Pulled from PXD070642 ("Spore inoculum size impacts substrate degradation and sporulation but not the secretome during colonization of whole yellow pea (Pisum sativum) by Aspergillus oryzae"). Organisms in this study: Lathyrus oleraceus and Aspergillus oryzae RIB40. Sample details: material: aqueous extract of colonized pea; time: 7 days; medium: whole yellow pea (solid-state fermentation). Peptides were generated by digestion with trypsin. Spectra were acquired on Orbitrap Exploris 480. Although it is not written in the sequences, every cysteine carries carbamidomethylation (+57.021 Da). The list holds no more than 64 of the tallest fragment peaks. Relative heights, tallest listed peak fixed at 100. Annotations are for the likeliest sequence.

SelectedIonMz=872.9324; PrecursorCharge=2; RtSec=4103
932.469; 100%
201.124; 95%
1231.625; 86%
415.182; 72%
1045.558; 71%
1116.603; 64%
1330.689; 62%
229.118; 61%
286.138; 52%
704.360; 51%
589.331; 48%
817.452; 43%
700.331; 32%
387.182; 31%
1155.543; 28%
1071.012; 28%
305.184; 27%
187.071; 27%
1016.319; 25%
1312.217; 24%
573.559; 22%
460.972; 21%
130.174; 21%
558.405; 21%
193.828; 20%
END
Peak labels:
mz,ion
305.184,y3 +TGK
589.331,y6 +GNL
704.360,y7 +D
817.452,y8 +L
932.469,y9 +D
1045.558,y10 +L
1116.603,y11 +A
1231.625,y12 +D
1330.689,y13 +V
229.118,b2 +DL
286.138,b3 +G
415.182,b4 +E
201.124,a2
187.071,internal GE
Candidates:
1. DLGEVDALDLDGNLTGK: 99%
Theoretical neutral mass: 1743.8527 Da
Precursor error: -1.4 ppm
Share of listed intensity explained: 76%
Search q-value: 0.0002
Protein match: Dipeptidyl peptidase 3 (AO090023000980, Q2UG48)
Protein positions: 228-244
Species: Aspergillus oryzae
Neutral mass: 1743.850 Da
Order not shown by the fragments: D1-L2, G12-L14, T15-K17